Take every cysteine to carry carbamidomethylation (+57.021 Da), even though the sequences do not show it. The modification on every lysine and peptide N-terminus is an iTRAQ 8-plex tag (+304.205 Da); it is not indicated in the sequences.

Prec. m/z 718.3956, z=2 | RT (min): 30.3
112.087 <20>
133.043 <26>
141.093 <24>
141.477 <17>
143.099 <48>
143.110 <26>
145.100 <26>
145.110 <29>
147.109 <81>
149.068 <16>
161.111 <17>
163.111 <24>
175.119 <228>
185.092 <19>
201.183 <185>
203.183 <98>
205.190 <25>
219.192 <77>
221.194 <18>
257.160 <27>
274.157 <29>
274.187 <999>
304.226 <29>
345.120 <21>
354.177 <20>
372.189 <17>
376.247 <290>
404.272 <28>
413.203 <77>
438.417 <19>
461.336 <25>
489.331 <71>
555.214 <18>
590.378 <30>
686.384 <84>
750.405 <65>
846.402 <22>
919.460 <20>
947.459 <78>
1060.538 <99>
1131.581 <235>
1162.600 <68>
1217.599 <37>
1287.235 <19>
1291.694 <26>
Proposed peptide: ALTCPSLDVR (0.99)
Elemental formula: C54[13C]7H106N17[15N]O19S | Bond coverage: 6 of 9 | Protein: Clathrin/coatomer adaptor adaptin-like N-terminal domain-containing protein (PCOR1329_LOCUS62571, A0ABN9VZ93) | Order not fixed by the main ion series: P5-D8
Assignments:
112.087 → immonium R-NH3
133.043 → immonium C(cam)
175.119 → y(1)
185.092 → internal-PS
257.160 → y(2)-NH3
274.187 → y(2)
345.120 → internal-CPS
372.189 → y(3)-NH3
376.247 → b(1)
413.203 → internal-PSLD
461.336 → a(2)
489.331 → b(2)
590.378 → b(3)
686.384 → y(6)
750.405 → b(4)
846.402 → y(7)
947.459 → y(8)
1060.538 → y(9)
1162.600 → b(8)

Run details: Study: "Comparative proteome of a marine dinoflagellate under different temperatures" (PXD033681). Organism of origin: Prorocentrum donghaiense. Trizol protein extraction, reduction/alkylation, trypsin digestion, C18 desalting, iTRAQ 8-plex labelling, high-pH reversed-phase fractionation, nano-LC-MS/MS on a Q Exactive. Sample details: material: cells; medium: K medium in filtered seawater (30 psu); itraq mix: 19, 22, 25 and 28 °C, two biological replicates each. The protein sample was treated with trypsin for digestion. Data were collected with HCD fragmentation on Q Exactive.